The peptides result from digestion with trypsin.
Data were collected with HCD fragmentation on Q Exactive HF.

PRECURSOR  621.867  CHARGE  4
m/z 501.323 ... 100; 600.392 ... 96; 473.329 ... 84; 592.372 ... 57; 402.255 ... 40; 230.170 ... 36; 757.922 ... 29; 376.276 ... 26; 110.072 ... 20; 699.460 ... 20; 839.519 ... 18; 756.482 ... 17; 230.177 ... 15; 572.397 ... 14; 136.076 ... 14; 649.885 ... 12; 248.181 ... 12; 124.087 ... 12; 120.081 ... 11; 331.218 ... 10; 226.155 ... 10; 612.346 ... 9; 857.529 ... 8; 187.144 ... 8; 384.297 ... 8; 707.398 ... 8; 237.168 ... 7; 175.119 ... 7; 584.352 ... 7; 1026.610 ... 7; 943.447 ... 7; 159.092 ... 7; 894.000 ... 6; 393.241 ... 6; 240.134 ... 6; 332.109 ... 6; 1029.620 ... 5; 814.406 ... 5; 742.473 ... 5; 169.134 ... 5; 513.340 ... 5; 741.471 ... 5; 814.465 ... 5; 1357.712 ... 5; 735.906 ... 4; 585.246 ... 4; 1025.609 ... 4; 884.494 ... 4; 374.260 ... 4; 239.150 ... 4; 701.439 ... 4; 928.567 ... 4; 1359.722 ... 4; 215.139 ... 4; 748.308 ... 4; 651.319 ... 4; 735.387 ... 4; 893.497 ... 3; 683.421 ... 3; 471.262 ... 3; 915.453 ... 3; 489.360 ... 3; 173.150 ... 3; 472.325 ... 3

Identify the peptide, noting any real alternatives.
1. [TMT6plex]-TAVVVGTITDDVRVQEVPK[TMT6plex] [0.99]

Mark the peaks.
y1 +K[TMT6plex] (376.276) | y2 +P (473.329) | y2 2+ (237.168) | y3 +V (572.397) | y4 +E (701.439) | y6 +VQ (928.567) | y8 2+ +VR (592.372) | y9 2+ +D (649.885) | y10 2+ +D (707.398) | y11 2+ +T (757.922) | y12 2+ +I (814.465) | y14 2+ +GT (893.497) | b1 +[TMT6plex]-T (331.218) | b2 +A (402.255) | b3 +V (501.323) | b4 +V (600.392) | b5 +V (699.460) | b6 +G (756.482) | b7 +T (857.529) | y14-H2O 2+ (884.494) | b7-H2O (839.519) | a2 (374.260) | internal TI-CO (187.144) | internal TI (215.139) | internal TDD (332.109) | cleaved tag (230.170) | y14 2+ M+1 (894.000)

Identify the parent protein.
Large ribosomal subunit protein eL18 (RPL18, Q07020), residues 79 to 97.

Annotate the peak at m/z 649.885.
The m/z 649.885 peak is y9 2+, meaning the last 9 residues (DVRVQEVPK), charge 2+.

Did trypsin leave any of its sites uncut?
n = 1; after R13.